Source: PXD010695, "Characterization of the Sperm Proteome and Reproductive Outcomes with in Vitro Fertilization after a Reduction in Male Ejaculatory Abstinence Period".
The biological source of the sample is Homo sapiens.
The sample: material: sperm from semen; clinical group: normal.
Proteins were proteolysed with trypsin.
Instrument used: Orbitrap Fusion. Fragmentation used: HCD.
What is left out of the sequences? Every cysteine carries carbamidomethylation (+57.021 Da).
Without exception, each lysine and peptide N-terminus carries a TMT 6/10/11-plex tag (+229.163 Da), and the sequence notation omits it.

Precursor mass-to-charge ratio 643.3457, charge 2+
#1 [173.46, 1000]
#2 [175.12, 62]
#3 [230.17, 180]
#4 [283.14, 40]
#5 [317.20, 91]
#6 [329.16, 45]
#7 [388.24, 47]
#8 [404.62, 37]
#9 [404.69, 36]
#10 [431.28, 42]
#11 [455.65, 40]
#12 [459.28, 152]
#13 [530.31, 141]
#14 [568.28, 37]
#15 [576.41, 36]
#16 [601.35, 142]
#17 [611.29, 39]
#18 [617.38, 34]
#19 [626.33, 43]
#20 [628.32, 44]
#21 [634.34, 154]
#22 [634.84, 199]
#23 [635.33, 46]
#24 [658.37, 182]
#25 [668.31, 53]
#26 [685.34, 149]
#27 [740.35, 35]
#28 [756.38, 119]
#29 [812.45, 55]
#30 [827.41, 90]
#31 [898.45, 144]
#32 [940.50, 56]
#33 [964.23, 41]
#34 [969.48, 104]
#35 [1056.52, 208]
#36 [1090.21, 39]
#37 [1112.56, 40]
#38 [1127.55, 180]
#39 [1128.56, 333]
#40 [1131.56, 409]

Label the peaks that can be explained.
precursor-NH3(2+) (634.84), b6 (658.37), whole tag (230.17), precursor-H2O(2+) (634.34), b3 (459.28), y8 (685.34), y11 (898.45), b5 (601.35), b4 (530.31), y9 (756.38), y12 (969.48), b1 (317.20), y10 (827.41), y1 (175.12), b9 (940.50), b8 (812.45), y8-NH3 (668.31), b2 (388.24), y4-NH3 (329.16), y7 (628.32), a3 (431.28), internal PGQ (283.14), y7-NH3 (611.29)

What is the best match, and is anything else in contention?
SAAAAGPGQGGGR
Chance of being right: 0.99

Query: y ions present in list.
y1, y7, y8, y9, y10, y11 and y12.

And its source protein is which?
Transmembrane protein 275 (TMEM275, A0A0U1RQS6), residues 94 to 106.